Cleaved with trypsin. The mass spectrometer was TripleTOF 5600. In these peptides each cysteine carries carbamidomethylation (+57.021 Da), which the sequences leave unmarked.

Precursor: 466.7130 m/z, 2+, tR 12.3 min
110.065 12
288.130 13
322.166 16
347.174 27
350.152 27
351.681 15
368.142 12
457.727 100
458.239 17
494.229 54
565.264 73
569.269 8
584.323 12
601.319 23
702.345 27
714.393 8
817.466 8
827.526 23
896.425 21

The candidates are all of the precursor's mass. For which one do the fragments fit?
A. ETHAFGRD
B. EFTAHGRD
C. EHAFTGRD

(A)
Totals of matched b and y ions: 4 for A, 1 for B and 1 for C.

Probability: 99%
Annotated peaks: 347.174 (y3), 494.229 (y4), 565.264 (y5), 702.345 (y6), 350.152 (b3-H2O)